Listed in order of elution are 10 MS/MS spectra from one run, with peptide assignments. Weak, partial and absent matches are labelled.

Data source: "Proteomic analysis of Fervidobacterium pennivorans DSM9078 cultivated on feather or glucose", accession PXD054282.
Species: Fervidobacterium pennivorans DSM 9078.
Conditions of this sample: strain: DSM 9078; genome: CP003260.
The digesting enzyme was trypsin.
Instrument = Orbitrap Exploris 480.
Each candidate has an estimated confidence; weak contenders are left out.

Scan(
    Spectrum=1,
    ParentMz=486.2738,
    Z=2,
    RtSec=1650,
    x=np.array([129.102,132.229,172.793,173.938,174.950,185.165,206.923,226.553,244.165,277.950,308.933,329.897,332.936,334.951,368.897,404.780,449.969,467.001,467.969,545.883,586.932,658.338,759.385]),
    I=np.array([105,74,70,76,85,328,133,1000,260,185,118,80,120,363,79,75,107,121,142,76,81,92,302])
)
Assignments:
ion	m/z
y(1)-H2O	129.10
a(2)	185.17
y(2)	244.17
y(6)	658.34
y(7)	759.39
Match: VLTGVEEPK
Reliability: 0.90
Alternative assignments: none close

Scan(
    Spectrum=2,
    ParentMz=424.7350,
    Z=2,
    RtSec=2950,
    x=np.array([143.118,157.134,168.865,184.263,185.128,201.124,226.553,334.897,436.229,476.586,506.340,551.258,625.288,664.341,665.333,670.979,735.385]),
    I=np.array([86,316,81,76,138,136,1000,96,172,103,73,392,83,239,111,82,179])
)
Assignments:
ion	m/z
a(2)	157.13
b(2)	185.13
y(6)	664.34
y(7)	735.39
Match: IAAFNQGK
Reliability: 0.90
Alternative assignments: none close

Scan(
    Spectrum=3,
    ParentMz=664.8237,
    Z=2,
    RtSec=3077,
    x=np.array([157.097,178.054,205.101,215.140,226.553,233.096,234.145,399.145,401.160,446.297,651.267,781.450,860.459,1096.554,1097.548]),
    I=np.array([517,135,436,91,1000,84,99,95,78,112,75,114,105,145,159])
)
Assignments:
ion	m/z
a(2)	205.10
b(2)	233.10
y(2)	234.15
y(4)	446.30
y(7)	781.45
y(10)	1096.55
y(10) isotope	1097.55
Match: TMDEATAYIVSK
Reliability: 0.90
Alternative assignments: none close

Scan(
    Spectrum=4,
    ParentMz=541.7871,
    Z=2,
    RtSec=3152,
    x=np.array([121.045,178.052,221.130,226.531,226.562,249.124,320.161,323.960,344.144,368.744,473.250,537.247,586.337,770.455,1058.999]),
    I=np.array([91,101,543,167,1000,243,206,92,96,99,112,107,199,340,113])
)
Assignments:
ion	m/z
a(2)	221.13
b(2)	249.12
b(3)	320.16
y(5)-CH4SO	473.25
y(5)	537.25
y(8)-CH4SO	770.46
Match: TFALIASGM(ox)R
Reliability: 0.90
Alternative assignments: none close

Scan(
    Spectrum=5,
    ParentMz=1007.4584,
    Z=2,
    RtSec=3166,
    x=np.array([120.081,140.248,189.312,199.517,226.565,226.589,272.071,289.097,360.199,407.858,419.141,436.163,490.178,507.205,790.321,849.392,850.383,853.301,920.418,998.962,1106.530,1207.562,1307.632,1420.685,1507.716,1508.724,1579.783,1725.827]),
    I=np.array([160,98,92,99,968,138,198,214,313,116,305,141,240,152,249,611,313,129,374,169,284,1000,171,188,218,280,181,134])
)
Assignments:
ion	m/z
imm(F)	120.08
b(2)-NH3	272.07
b(2)	289.10
y(3)	360.20
b(3)-NH3	419.14
b(3)	436.16
b(4)-NH3	490.18
b(4)	507.21
b(7)-NH3	790.32
y(7)	849.39
y(8)	920.42
prec-NH3++	998.96
y(10)	1106.53
y(11)	1207.56
y(13)	1420.69
y(14)	1507.72
y(14) isotope	1508.72
y(16)	1725.83
Match: QC(cam)FASNVTVSAPNYDNAR
Reliability: 0.99
Alternative assignments: none close

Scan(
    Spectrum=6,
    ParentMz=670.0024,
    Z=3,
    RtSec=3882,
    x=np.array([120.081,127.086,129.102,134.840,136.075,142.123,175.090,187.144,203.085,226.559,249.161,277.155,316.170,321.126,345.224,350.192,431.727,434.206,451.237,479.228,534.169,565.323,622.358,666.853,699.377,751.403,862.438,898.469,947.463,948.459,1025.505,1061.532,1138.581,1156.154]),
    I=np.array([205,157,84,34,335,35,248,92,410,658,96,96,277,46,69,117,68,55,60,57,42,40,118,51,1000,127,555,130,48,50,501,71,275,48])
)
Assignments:
ion	m/z
imm(F)	120.08
y(1)-H2O	129.10
imm(Y)	136.08
a(2)	187.14
y(2)-NH3	277.16
y(6)	622.36
y(7)	751.40
y(8)	898.47
b(9)	947.46
b(9) isotope	948.46
y(9)	1061.53
Match: LTDTEKSTAYFEGTGIFK
Reliability: 0.60
Alternative assignments: none close
Another precursor seems to contribute: AMLYYPQELGR/2 at m/z 670.84, with b(2) 203.09, b(3) 316.17, y(3) 345.22, y(6) 699.38, y(7) 862.44, y(8) 1025.51

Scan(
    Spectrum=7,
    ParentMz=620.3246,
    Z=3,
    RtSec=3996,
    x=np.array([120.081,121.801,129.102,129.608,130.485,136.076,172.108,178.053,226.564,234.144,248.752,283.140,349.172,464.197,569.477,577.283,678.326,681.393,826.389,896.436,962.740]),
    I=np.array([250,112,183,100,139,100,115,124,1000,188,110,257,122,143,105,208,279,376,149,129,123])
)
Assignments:
ion	m/z
imm(F)	120.08
y(1)-H2O	129.10
imm(Y)	136.08
y(2)	234.14
PGQ internal	283.14
y(3)	349.17
y(4)	464.20
y(5)	577.28
y(6)	678.33
b(5)	681.39
y(8)	896.44
Match: KIYYIPGQAFTIDDSK
Reliability: 0.90
Alternative assignments: none close

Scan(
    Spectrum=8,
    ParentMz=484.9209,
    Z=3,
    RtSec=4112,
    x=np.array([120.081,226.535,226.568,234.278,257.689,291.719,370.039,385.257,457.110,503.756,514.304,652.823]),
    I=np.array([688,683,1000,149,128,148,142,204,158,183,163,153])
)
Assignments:
ion	m/z
imm(F)	120.08
y(3)	385.26
y(4)	514.30
Match: NKDISFSFELPR
Reliability: 0.60
Alternative assignments: none close

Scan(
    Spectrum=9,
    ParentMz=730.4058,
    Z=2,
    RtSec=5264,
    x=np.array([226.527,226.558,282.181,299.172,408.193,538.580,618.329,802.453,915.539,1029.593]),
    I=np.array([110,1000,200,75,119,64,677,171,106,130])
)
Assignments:
ion	m/z
b(3)-H2O	282.18
NLA internal	299.17
y(3)	408.19
y(5)	618.33
y(7)	802.45
y(8)	915.54
Match: VSLMNLAIPITC(cam)K
Reliability: 0.90
Alternative assignments: none close

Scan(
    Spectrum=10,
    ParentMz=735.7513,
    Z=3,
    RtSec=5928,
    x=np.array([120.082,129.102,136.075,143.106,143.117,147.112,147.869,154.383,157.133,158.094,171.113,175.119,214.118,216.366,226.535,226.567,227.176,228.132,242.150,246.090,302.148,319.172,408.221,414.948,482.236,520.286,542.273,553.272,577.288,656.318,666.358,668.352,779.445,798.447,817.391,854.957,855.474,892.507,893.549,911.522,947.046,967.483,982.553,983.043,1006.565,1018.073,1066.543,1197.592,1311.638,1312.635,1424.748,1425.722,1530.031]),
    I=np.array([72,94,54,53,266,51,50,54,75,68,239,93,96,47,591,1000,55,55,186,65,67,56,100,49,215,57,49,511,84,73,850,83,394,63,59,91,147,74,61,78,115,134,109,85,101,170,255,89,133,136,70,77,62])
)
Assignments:
ion	m/z
imm(F)	120.08
y(1)-H2O	129.10
imm(Y)	136.08
a(2)	143.12
y(1)	147.11
b(2)	171.11
b(3)	242.15
y(4)	408.22
y(15)++	854.96
y(16)++	911.52
y(17)++	947.05
y(18)++	982.55
y(19)++	1018.07
Match: AVAAAINYDALIRDVLKGFGK
Reliability: 0.90
Alternative assignments: none close